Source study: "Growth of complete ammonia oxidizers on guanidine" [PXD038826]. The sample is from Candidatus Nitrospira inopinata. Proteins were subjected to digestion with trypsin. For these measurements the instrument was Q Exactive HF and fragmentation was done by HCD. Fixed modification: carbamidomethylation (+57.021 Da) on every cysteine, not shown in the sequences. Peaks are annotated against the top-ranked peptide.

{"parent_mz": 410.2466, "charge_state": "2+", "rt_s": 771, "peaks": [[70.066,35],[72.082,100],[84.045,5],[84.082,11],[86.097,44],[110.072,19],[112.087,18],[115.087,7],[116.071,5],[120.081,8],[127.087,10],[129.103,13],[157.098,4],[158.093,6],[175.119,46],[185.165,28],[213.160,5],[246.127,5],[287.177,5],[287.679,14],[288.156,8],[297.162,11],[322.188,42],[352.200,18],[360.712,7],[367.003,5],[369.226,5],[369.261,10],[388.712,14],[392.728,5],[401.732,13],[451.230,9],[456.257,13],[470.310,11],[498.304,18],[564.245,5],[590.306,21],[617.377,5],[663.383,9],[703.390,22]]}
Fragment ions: immonium V at 72.08, y(1) at 175.12, immonium L/I at 86.10, y(2) at 322.19, immonium R-NH3 at 112.09, b(5) at 498.30, a(1) at 129.10, prec-NH3^2+ at 401.73, immonium K-NH3 at 84.08, a(5) at 470.31, immonium F at 120.08, y(1)-NH3 at 158.09, b(1) at 157.10
First choice: (carb)-IGGKVFR
Confidence: good, 90%
Modifications: carbamylation on the N-terminus | Formula: C37H62N12O9 | Precursor mass error: +2.9 ppm | Share of listed intensity explained: 52% | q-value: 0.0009 | From protein: Pyruvate, phosphate dikinase (ppdK, A0A0S4KV12) | Residues: 487-493 | Observed mass: 818.479 Da